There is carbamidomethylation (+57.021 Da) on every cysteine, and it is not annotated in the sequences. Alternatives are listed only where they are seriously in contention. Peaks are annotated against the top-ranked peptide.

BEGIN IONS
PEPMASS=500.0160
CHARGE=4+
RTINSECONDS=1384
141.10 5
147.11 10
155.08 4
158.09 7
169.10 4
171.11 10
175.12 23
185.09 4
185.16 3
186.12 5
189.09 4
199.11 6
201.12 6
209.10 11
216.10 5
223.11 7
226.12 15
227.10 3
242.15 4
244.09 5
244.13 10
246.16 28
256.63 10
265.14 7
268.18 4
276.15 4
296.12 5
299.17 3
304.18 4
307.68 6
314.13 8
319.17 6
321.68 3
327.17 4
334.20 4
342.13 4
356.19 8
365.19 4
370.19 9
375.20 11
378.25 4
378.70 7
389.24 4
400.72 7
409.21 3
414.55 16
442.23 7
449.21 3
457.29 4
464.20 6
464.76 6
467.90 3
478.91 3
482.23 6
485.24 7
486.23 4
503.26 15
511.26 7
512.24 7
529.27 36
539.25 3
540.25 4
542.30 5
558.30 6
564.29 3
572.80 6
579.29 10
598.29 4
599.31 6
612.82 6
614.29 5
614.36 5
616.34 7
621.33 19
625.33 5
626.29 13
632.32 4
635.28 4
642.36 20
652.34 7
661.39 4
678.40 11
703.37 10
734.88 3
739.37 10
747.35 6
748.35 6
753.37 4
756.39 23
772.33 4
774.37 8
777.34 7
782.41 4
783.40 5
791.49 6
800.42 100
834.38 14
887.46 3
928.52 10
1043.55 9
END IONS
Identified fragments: y1-NH3 158.09; internal PT-CO 171.11; y1 175.12; internal PS 185.09; internal PT 199.11; internal SI 201.12; internal IQ 242.15; internal DK 244.13; y2 246.16; b4-NH3(2+) 256.63; b4(2+) 265.14; b2-NH3 268.18; internal PTD-H2O 296.12; internal PTD 314.13; b5(2+) 321.68; b6-NH3(2+) 370.19; y3 375.20; b6(2+) 378.70; y7(2+) 400.72; y11(3+) 414.55; internal PTDK 442.23; y8(2+) 464.76; y4-H2O 485.24; y4-NH3 486.23; y4 503.26; b4-H2O 511.26; b4-NH3 512.24; b4 529.27; y10-NH3(2+) 564.29; y10(2+) 572.80; b10(2+) 599.31; a5 614.36; y5 616.34; y11(2+) 621.33; b5-NH3 625.33; b5 642.36; y6 703.37; b6-NH3 739.37; b6 756.39; y7-H2O 782.41; y7-NH3 783.40; y7 800.42; y8 928.52; y9 1043.55
Candidate: KREDINPTDKPSIQEAR (prob. 99%)
Modifications: none
Chemical formula: C83H141N27O30
Calculated mass: 1996.0338 Da
Precursor error: +0.6 ppm
Bonds covered: 13 of 16
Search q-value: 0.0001
Protein's organism: Sparus aurata

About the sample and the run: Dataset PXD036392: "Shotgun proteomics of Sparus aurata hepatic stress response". The specimen is from Sparus aurata. Recorded for this sample: material: liver; trial: overcrowding; time: 54 days. The sample was digested using trypsin. Measurements were performed with Q Exactive as the instrument.